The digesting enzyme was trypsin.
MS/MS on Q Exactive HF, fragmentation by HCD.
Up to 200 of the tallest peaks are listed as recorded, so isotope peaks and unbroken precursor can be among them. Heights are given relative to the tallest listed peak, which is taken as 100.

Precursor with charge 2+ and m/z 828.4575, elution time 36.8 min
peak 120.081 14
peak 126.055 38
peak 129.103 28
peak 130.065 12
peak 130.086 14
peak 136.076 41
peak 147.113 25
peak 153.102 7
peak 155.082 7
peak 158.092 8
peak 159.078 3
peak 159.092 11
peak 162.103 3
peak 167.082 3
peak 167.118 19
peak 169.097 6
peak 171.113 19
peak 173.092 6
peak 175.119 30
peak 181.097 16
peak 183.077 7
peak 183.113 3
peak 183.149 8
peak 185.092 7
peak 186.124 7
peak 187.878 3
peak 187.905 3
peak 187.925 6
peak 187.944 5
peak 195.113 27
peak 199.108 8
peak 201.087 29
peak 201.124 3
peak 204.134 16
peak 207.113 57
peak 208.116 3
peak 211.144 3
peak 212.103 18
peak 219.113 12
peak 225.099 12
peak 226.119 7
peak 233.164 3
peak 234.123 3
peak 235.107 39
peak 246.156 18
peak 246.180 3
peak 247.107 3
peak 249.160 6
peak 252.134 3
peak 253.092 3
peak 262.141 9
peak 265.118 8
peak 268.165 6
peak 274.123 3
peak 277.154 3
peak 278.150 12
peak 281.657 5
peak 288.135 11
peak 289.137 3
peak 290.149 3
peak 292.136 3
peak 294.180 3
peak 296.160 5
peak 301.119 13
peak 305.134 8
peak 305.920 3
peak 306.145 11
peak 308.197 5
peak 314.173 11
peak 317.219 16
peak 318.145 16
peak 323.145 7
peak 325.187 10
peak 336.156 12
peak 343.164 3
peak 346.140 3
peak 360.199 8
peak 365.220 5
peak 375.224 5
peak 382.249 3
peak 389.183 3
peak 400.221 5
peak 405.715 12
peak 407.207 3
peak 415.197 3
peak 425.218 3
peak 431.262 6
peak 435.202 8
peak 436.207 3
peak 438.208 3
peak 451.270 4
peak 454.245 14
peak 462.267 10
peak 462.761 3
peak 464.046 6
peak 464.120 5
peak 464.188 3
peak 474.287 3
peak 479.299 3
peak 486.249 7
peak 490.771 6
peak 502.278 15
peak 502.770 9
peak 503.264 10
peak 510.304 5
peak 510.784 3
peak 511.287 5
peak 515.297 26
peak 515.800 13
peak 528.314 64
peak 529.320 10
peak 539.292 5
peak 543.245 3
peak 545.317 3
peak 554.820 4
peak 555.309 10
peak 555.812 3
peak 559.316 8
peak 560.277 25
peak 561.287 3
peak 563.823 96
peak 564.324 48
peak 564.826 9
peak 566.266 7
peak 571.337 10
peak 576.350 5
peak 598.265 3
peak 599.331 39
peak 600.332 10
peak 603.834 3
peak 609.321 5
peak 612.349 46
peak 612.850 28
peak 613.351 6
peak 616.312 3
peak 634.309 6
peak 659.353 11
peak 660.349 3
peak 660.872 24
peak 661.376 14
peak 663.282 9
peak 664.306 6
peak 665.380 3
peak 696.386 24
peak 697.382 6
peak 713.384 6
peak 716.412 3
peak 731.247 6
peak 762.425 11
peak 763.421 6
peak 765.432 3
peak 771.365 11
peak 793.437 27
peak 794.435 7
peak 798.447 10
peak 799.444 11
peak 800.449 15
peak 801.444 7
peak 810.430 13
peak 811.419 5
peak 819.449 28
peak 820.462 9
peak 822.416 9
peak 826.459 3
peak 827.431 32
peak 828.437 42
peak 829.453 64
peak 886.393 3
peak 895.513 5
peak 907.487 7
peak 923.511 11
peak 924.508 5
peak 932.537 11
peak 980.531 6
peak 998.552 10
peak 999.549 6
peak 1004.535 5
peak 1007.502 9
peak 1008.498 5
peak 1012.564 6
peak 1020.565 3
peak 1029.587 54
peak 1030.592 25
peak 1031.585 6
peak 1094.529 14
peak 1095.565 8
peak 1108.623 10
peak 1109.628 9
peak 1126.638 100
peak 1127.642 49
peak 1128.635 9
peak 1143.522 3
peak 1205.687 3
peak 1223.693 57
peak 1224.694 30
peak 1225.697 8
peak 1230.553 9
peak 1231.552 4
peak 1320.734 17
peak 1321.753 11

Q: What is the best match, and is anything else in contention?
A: AYTPPPPLGPHPNLGK
Estimated probability: 0.90

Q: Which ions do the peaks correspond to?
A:
m/z 147.113: y1
m/z 204.134: y2
m/z 317.219: y3
m/z 431.262: y4
m/z 528.314: y5
m/z 665.380: y6
m/z 762.425: y7
m/z 819.449: y8
m/z 932.537: y9
m/z 1029.587: y10
m/z 515.297: y10^2
m/z 1126.638: y11
m/z 563.823: y11^2
m/z 1223.693: y12
m/z 612.349: y12^2
m/z 1320.734: y13
m/z 660.872: y13^2
m/z 235.107: b2
m/z 336.156: b3
m/z 129.103: y1-H2O
m/z 130.086: y1-NH3
m/z 186.124: y2-H2O
m/z 511.287: y5-NH3
m/z 1012.564: y10-NH3
m/z 555.309: y11-NH3^2
m/z 603.834: y12-NH3^2
m/z 318.145: b3-H2O
m/z 415.197: b4-H2O
m/z 207.113: a2
m/z 155.082: GP internal
m/z 167.118: PP-CO internal
m/z 171.113: LG internal
m/z 181.097: TP-H2O internal
m/z 183.149: PL-CO internal
m/z 195.113: PP internal
m/z 199.108: TP internal
m/z 211.144: PL internal
m/z 212.103: PN internal
m/z 247.107: YT-H2O internal
m/z 265.118: YT internal
m/z 268.165: PLG internal
m/z 278.150: TPP-H2O internal
m/z 296.160: TPP internal
m/z 308.197: PPL internal
m/z 325.187: PNL internal
m/z 365.220: PPLG internal
m/z 502.278: PLGPH internal
m/z 599.331: PPLGPH internal
m/z 136.076: imm(Y)
m/z 208.116: a2 iso1
m/z 515.800: y10^2 iso1
m/z 529.320: y5 iso1
m/z 555.812: y11-NH3^2 iso1
m/z 564.324: y11^2 iso1
m/z 564.826: y11^2 iso2
m/z 600.332: PPLGPH internal iso1
m/z 612.850: y12^2 iso1
m/z 613.351: y12^2 iso2
m/z 661.376: y13^2 iso1
m/z 1030.592: y10 iso1
m/z 1127.642: y11 iso1
m/z 1224.694: y12 iso1
m/z 1225.697: y12 iso2

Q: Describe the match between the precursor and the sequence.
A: Calculation gives m/z 828.4488, hence an error of +10.5 ppm.

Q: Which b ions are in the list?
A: b2 and b3.

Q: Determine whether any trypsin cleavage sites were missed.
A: There are none.

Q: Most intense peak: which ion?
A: Assignment for m/z 1126.638: y11, i.e. the last 11 residues (PPLGPHPNLGK), charge 1+.